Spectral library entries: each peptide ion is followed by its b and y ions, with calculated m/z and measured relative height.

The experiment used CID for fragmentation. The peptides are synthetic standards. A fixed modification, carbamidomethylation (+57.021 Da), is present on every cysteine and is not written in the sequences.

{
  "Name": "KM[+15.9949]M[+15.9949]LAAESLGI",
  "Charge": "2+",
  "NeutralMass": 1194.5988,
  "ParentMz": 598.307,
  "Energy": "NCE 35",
  "peaks": [
  {"mz": 189.123, "intensity": 8, "ion": "y2"},
  {"mz": 302.207, "intensity": 6, "ion": "y3"},
  {"mz": 389.239, "intensity": 13, "ion": "y4"},
  {"mz": 404.191, "intensity": 3, "ion": "b7^2"},
  {"mz": 423.173, "intensity": 2, "ion": "b3"},
  {"mz": 447.707, "intensity": 12, "ion": "b8^2"},
  {"mz": 504.249, "intensity": 32, "ion": "b9^2"},
  {"mz": 518.282, "intensity": 28, "ion": "y5"},
  {"mz": 532.759, "intensity": 100, "ion": "b10^2"},
  {"mz": 536.257, "intensity": 13, "ion": "b4"},
  {"mz": 589.319, "intensity": 39, "ion": "y6"},
  {"mz": 607.294, "intensity": 17, "ion": "b5"},
  {"mz": 660.356, "intensity": 7, "ion": "y7"},
  {"mz": 678.331, "intensity": 34, "ion": "b6"},
  {"mz": 773.440, "intensity": 3, "ion": "y8"},
  {"mz": 807.374, "intensity": 35, "ion": "b7"},
  {"mz": 894.406, "intensity": 24, "ion": "b8"},
  {"mz": 920.476, "intensity": 2, "ion": "y9"},
  {"mz": 1007.490, "intensity": 40, "ion": "b9"},
  {"mz": 1064.511, "intensity": 10, "ion": "b10"}
]
}

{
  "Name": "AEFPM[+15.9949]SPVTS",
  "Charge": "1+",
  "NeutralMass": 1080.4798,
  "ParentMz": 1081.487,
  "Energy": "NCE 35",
  "peaks": [
  {"mz": 403.219, "intensity": 6, "ion": "y4"},
  {"mz": 445.208, "intensity": 1, "ion": "b4"},
  {"mz": 490.251, "intensity": 5, "ion": "y5"},
  {"mz": 592.244, "intensity": 5, "ion": "b5"},
  {"mz": 679.276, "intensity": 25, "ion": "b6"},
  {"mz": 734.339, "intensity": 100, "ion": "y7"},
  {"mz": 776.328, "intensity": 4, "ion": "b7"},
  {"mz": 875.397, "intensity": 32, "ion": "b8"},
  {"mz": 881.407, "intensity": 72, "ion": "y8"},
  {"mz": 976.444, "intensity": 50, "ion": "b9"}
]
}

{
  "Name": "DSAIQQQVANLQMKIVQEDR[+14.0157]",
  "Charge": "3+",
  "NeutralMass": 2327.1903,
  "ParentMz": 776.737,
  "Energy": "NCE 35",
  "peaks": [
  {"mz": 274.103, "intensity": 5, "ion": "b3"},
  {"mz": 304.162, "intensity": 3, "ion": "y2"},
  {"mz": 387.187, "intensity": 9, "ion": "b4"},
  {"mz": 433.204, "intensity": 2, "ion": "y3"},
  {"mz": 451.259, "intensity": 2, "ion": "y7^2"},
  {"mz": 515.246, "intensity": 4, "ion": "b5"},
  {"mz": 516.779, "intensity": 4, "ion": "y8^2"},
  {"mz": 561.263, "intensity": 8, "ion": "y4"},
  {"mz": 580.808, "intensity": 5, "ion": "y9^2"},
  {"mz": 637.350, "intensity": 7, "ion": "y10^2"},
  {"mz": 643.305, "intensity": 7, "ion": "b6"},
  {"mz": 660.331, "intensity": 10, "ion": "y5"},
  {"mz": 694.372, "intensity": 13, "ion": "y11^2"},
  {"mz": 729.890, "intensity": 32, "ion": "y12^2"},
  {"mz": 834.941, "intensity": 10, "ion": "b15^2"},
  {"mz": 843.454, "intensity": 32, "ion": "y14^2"},
  {"mz": 870.432, "intensity": 7, "ion": "b8"},
  {"mz": 884.475, "intensity": 3, "ion": "b16^2"},
  {"mz": 901.510, "intensity": 2, "ion": "y7"},
  {"mz": 907.483, "intensity": 55, "ion": "y15^2"},
  {"mz": 941.469, "intensity": 3, "ion": "b9"},
  {"mz": 948.504, "intensity": 2, "ion": "b17^2"},
  {"mz": 971.512, "intensity": 100, "ion": "y16^2"},
  {"mz": 1028.054, "intensity": 19, "ion": "y17^2"},
  {"mz": 1032.551, "intensity": 3, "ion": "y8"},
  {"mz": 1055.512, "intensity": 2, "ion": "b10"},
  {"mz": 1063.573, "intensity": 4, "ion": "y18^2"},
  {"mz": 1070.539, "intensity": 2, "ion": "b19^2"},
  {"mz": 1168.596, "intensity": 2, "ion": "b11"},
  {"mz": 1296.654, "intensity": 1, "ion": "b12"},
  {"mz": 1427.695, "intensity": 1, "ion": "b13"}
]
}

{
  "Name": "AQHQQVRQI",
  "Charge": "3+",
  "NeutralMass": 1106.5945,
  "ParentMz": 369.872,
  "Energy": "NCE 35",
  "peaks": [
  {"mz": 132.102, "intensity": 8, "ion": "y1"},
  {"mz": 200.103, "intensity": 13, "ion": "b2"},
  {"mz": 233.114, "intensity": 8, "ion": "b4^2"},
  {"mz": 258.169, "intensity": 5, "ion": "y4^2"},
  {"mz": 260.160, "intensity": 5, "ion": "y2"},
  {"mz": 297.143, "intensity": 18, "ion": "b5^2"},
  {"mz": 322.198, "intensity": 3, "ion": "y5^2"},
  {"mz": 337.162, "intensity": 26, "ion": "b3"},
  {"mz": 346.677, "intensity": 15, "ion": "b6^2"},
  {"mz": 386.227, "intensity": 15, "ion": "y6^2"},
  {"mz": 416.262, "intensity": 100, "ion": "y3"},
  {"mz": 424.728, "intensity": 21, "ion": "b7^2"},
  {"mz": 454.757, "intensity": 90, "ion": "y7^2"},
  {"mz": 465.220, "intensity": 10, "ion": "b4"},
  {"mz": 488.757, "intensity": 77, "ion": "b8^2"},
  {"mz": 515.330, "intensity": 49, "ion": "y4"},
  {"mz": 518.786, "intensity": 49, "ion": "y8^2"},
  {"mz": 593.279, "intensity": 8, "ion": "b5"},
  {"mz": 643.389, "intensity": 3, "ion": "y5"}
]
}

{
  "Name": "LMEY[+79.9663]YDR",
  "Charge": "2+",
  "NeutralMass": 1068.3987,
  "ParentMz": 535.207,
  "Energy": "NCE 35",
  "peaks": [
  {"mz": 175.119, "intensity": 2, "ion": "y1"},
  {"mz": 245.132, "intensity": 16, "ion": "b2"},
  {"mz": 290.146, "intensity": 2, "ion": "y2"},
  {"mz": 374.174, "intensity": 4, "ion": "b3"},
  {"mz": 413.144, "intensity": 6, "ion": "y5^2"},
  {"mz": 453.209, "intensity": 6, "ion": "y3"},
  {"mz": 478.665, "intensity": 27, "ion": "y6^2"},
  {"mz": 617.204, "intensity": 5, "ion": "b4"},
  {"mz": 696.239, "intensity": 20, "ion": "y4"},
  {"mz": 780.267, "intensity": 1, "ion": "b5"},
  {"mz": 825.281, "intensity": 100, "ion": "y5"},
  {"mz": 895.294, "intensity": 5, "ion": "b6"},
  {"mz": 956.322, "intensity": 8, "ion": "y6"}
]
}

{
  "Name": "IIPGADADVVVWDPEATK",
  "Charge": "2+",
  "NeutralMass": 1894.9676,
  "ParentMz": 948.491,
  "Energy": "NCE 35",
  "peaks": [
  {"mz": 545.293, "intensity": 9, "ion": "y5"},
  {"mz": 660.320, "intensity": 5, "ion": "y6"},
  {"mz": 835.407, "intensity": 100, "ion": "y16^2"},
  {"mz": 846.399, "intensity": 7, "ion": "y7"},
  {"mz": 852.446, "intensity": 3, "ion": "b9"},
  {"mz": 1044.536, "intensity": 6, "ion": "y9"},
  {"mz": 1050.583, "intensity": 4, "ion": "b11"},
  {"mz": 1143.604, "intensity": 2, "ion": "y10"},
  {"mz": 1236.662, "intensity": 4, "ion": "b12"},
  {"mz": 1258.631, "intensity": 1, "ion": "y11"},
  {"mz": 1329.668, "intensity": 1, "ion": "y12"},
  {"mz": 1351.689, "intensity": 2, "ion": "b13"},
  {"mz": 1669.807, "intensity": 2, "ion": "y16"}
]
}

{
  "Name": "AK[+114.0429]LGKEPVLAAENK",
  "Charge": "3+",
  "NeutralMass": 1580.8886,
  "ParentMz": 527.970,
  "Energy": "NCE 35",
  "peaks": [
  {"mz": 242.648, "intensity": 6, "ion": "b4^2"},
  {"mz": 261.156, "intensity": 24, "ion": "y2"},
  {"mz": 306.695, "intensity": 2, "ion": "b5^2"},
  {"mz": 314.182, "intensity": 21, "ion": "b2"},
  {"mz": 323.182, "intensity": 18, "ion": "y6^2"},
  {"mz": 371.216, "intensity": 10, "ion": "b6^2"},
  {"mz": 372.716, "intensity": 2, "ion": "y7^2"},
  {"mz": 390.198, "intensity": 5, "ion": "y3"},
  {"mz": 419.743, "intensity": 21, "ion": "b7^2"},
  {"mz": 421.243, "intensity": 60, "ion": "y8^2"},
  {"mz": 427.266, "intensity": 21, "ion": "b3"},
  {"mz": 461.235, "intensity": 42, "ion": "y4"},
  {"mz": 469.277, "intensity": 93, "ion": "b8^2"},
  {"mz": 484.288, "intensity": 4, "ion": "b4"},
  {"mz": 485.764, "intensity": 2, "ion": "y9^2"},
  {"mz": 532.273, "intensity": 6, "ion": "y5"},
  {"mz": 549.811, "intensity": 3, "ion": "y10^2"},
  {"mz": 561.338, "intensity": 34, "ion": "b10^2"},
  {"mz": 578.322, "intensity": 37, "ion": "y11^2"},
  {"mz": 596.856, "intensity": 13, "ion": "b11^2"},
  {"mz": 612.383, "intensity": 12, "ion": "b5"},
  {"mz": 634.864, "intensity": 100, "ion": "y12^2"},
  {"mz": 645.357, "intensity": 95, "ion": "y6"},
  {"mz": 661.377, "intensity": 28, "ion": "b12^2"},
  {"mz": 718.399, "intensity": 2, "ion": "b13^2"},
  {"mz": 741.425, "intensity": 29, "ion": "b6"},
  {"mz": 744.425, "intensity": 9, "ion": "y7"},
  {"mz": 755.933, "intensity": 1, "ion": "y13^2"},
  {"mz": 841.478, "intensity": 15, "ion": "y8"},
  {"mz": 937.547, "intensity": 14, "ion": "b8"},
  {"mz": 970.520, "intensity": 3, "ion": "y9"},
  {"mz": 1050.631, "intensity": 2, "ion": "b9"}
]
}

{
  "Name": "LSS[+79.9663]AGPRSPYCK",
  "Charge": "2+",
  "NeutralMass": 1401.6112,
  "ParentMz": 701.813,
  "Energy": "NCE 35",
  "peaks": [
  {"mz": 307.143, "intensity": 10, "ion": "y2"},
  {"mz": 368.122, "intensity": 2, "ion": "b3"},
  {"mz": 439.159, "intensity": 2, "ion": "b4"},
  {"mz": 454.226, "intensity": 3, "ion": "y7^2"},
  {"mz": 470.207, "intensity": 3, "ion": "y3"},
  {"mz": 482.737, "intensity": 10, "ion": "y8^2"},
  {"mz": 496.180, "intensity": 1, "ion": "b5"},
  {"mz": 518.256, "intensity": 100, "ion": "y9^2"},
  {"mz": 548.745, "intensity": 2, "ion": "b10^2"},
  {"mz": 567.260, "intensity": 34, "ion": "y4"},
  {"mz": 593.233, "intensity": 7, "ion": "b6"},
  {"mz": 601.755, "intensity": 49, "ion": "y10^2"},
  {"mz": 628.760, "intensity": 23, "ion": "b11^2"},
  {"mz": 645.271, "intensity": 13, "ion": "y11^2"},
  {"mz": 654.292, "intensity": 28, "ion": "y5"},
  {"mz": 749.334, "intensity": 13, "ion": "b7"},
  {"mz": 836.366, "intensity": 7, "ion": "b8"},
  {"mz": 907.445, "intensity": 12, "ion": "y7"},
  {"mz": 933.419, "intensity": 2, "ion": "b9"},
  {"mz": 964.467, "intensity": 17, "ion": "y8"},
  {"mz": 1035.504, "intensity": 21, "ion": "y9"},
  {"mz": 1096.482, "intensity": 8, "ion": "b10"},
  {"mz": 1256.513, "intensity": 8, "ion": "b11"}
]
}

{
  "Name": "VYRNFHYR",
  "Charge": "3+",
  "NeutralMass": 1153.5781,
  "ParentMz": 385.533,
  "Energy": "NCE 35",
  "peaks": [
  {"mz": 175.119, "intensity": 5, "ion": "y1"},
  {"mz": 238.124, "intensity": 16, "ion": "y3^2"},
  {"mz": 263.139, "intensity": 1, "ion": "b2"},
  {"mz": 311.658, "intensity": 8, "ion": "y4^2"},
  {"mz": 338.182, "intensity": 52, "ion": "y2"},
  {"mz": 340.679, "intensity": 2, "ion": "b5^2"},
  {"mz": 368.680, "intensity": 2, "ion": "y5^2"},
  {"mz": 409.209, "intensity": 14, "ion": "b6^2"},
  {"mz": 419.240, "intensity": 2, "ion": "b3"},
  {"mz": 446.730, "intensity": 51, "ion": "y6^2"},
  {"mz": 475.241, "intensity": 28, "ion": "y3"},
  {"mz": 490.741, "intensity": 1, "ion": "b7^2"},
  {"mz": 528.262, "intensity": 100, "ion": "y7^2"},
  {"mz": 533.283, "intensity": 10, "ion": "b4"},
  {"mz": 622.310, "intensity": 1, "ion": "y4"},
  {"mz": 680.352, "intensity": 8, "ion": "b5"},
  {"mz": 736.353, "intensity": 1, "ion": "y5"}
]
}

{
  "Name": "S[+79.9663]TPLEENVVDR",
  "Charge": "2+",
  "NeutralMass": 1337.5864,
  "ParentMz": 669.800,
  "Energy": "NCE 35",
  "peaks": [
  {"mz": 290.146, "intensity": 5, "ion": "y2"},
  {"mz": 389.214, "intensity": 9, "ion": "y3"},
  {"mz": 479.190, "intensity": 2, "ion": "b4"},
  {"mz": 488.283, "intensity": 3, "ion": "y4"},
  {"mz": 535.777, "intensity": 100, "ion": "y9^2"},
  {"mz": 602.326, "intensity": 7, "ion": "y5"},
  {"mz": 608.233, "intensity": 3, "ion": "b5"},
  {"mz": 731.368, "intensity": 11, "ion": "y6"},
  {"mz": 737.275, "intensity": 1, "ion": "b6"},
  {"mz": 860.411, "intensity": 8, "ion": "y7"},
  {"mz": 950.387, "intensity": 1, "ion": "b8"},
  {"mz": 973.495, "intensity": 4, "ion": "y8"},
  {"mz": 1070.548, "intensity": 4, "ion": "y9"}
]
}